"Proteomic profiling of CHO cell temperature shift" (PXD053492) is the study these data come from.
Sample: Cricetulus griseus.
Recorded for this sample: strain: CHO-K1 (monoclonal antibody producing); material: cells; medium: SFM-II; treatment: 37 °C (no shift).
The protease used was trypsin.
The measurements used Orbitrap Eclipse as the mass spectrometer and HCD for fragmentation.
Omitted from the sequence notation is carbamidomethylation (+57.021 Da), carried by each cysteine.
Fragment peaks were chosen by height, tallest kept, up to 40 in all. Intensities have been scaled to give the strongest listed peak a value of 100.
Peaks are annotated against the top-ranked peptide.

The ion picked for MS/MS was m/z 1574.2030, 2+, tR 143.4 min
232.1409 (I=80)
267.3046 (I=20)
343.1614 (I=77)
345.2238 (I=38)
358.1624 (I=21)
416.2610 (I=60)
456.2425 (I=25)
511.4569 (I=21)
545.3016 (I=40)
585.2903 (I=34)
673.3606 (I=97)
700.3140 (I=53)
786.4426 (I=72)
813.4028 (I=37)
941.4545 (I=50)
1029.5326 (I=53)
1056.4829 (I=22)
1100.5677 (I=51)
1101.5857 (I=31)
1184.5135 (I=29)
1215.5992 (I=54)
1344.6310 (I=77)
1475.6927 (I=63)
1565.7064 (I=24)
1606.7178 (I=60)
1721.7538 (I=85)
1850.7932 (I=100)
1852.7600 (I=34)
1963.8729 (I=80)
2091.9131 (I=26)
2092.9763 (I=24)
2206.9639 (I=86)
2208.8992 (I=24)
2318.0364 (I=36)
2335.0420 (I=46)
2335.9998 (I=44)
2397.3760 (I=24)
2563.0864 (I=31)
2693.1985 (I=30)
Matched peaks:
* 1850.79 = y16
* 673.36 = y6
* 2206.96 = y19
* 1721.75 = y15
* 232.14 = y2
* 1963.87 = y17
* 1344.63 = y12
* 343.16 = b3
* 786.44 = y7
* 1475.69 = y13
* 416.26 = y4
* 1606.72 = y14
* 1215.60 = y11
* 1029.53 = y9
* 700.31 = b6
* 1100.57 = y10
* 941.45 = b8
* 2335.04 = y20
* 545.30 = y5
* 345.22 = y3
* 813.40 = b7
* 2318.04 = y20-NH3
* 585.29 = b5
* 2563.09 = y22
* 2091.91 = y18
* 456.24 = b4
* 1565.71 = precursor-NH3++
* 1056.48 = b9
* 358.16 = internal-IED
Proposed sequence: VDQIEDLQDQLEDMMEDANEIQEALGR (0.99)
Modifications: none; Intensity explained: 85%